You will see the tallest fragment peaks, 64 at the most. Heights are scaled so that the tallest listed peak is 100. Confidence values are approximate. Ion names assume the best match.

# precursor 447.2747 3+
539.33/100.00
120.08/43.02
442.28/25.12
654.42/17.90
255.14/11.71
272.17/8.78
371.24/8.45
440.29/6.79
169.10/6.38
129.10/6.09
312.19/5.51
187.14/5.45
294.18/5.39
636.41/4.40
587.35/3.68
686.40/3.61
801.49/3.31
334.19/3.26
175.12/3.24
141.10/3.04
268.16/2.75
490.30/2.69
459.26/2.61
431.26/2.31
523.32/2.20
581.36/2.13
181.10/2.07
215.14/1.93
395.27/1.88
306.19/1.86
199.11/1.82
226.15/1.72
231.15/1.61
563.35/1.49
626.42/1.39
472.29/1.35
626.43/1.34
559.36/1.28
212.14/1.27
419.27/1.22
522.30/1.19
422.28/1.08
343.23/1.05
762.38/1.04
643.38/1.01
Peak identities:
120.08: imm. F
141.10: int PA-CO
169.10: int PA
175.12: y1
181.10: int PT-H2O
187.14: a2
199.11: int PT
215.14: b2
226.15: int KP
255.14: y2-NH3
268.16: int PAV
272.17: y2
294.18: int PTL-H2O
312.19: int PTL
343.23: b3
371.24: y3
422.28: b4-H2O
440.29: b4
442.28: y4
459.26: int PTLF
522.30: y5-NH3
523.32: b5-H2O
539.33: y5
626.42: a6
636.41: b6-H2O
654.42: b6
686.40: y6
801.49: b7
Interpretation: TLKPTLFPAVPR, high
PTMs: none
Molecular formula: C64H106N16O15
Calculated mass: 1338.8024 Da
Precursor error: -0.1 ppm
Share of listed intensity explained: 89%
Bond coverage: 9 of 11
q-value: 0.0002
Neutral mass: 1338.802 Da
Residues the ladder does not order: T1-L2, T5-L6

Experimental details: Enzyme: trypsin. The experiment used Orbitrap Fusion Lumos as its mass spectrometer.